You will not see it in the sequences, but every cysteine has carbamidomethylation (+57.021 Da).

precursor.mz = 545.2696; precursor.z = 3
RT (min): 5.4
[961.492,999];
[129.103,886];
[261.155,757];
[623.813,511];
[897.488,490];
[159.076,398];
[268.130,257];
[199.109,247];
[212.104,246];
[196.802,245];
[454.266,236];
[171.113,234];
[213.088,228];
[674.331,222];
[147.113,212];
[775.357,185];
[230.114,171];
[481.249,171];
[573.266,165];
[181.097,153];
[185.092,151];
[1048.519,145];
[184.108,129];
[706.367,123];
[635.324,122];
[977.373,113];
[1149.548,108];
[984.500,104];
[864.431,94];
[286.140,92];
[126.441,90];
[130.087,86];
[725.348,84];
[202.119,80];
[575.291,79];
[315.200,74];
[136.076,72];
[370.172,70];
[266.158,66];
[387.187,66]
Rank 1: SAQTPTSPGTAAM(+15.99)NRK
Probability: 99%
Alternatives: -
Matched intensity: 62%; Cleavages seen: 10 of 15; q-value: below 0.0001; Observed mass: 1632.787 Da
Interpreted peaks: y1-H2O+ = 129.103, y1-NH3+ = 130.087, y1+ = 147.113, b2+ = 159.076, internal-GTA-H2O = 212.104, internal-GTA = 230.114, internal-PTS-H2O = 268.130, internal-PTS = 286.140, b4-H2O+ = 370.172, internal-TPTS = 387.187, y9++ = 481.249, y11++ = 575.291, y12++ = 623.813, y5+ = 635.324, y13++ = 674.331, y6+ = 706.367, y8+ = 864.431, y9-CH4SO+ = 897.488, y9+ = 961.492, y10+ = 1048.519, y11+ = 1149.548

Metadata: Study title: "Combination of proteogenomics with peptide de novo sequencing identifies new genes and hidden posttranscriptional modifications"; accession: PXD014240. In terms of species, the sample is from Sordaria macrospora. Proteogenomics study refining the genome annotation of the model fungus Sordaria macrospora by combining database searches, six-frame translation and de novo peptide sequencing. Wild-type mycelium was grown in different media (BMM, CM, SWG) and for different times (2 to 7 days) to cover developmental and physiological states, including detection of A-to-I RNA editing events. The sample: strain: R19027 (wild type); genotype: wild type; genome: PRJNA391581; material: mycelium; time: 7 days; medium: BMM liquid medium; method: trypsin digestion, pH 8. The peptides result from digestion with trypsin.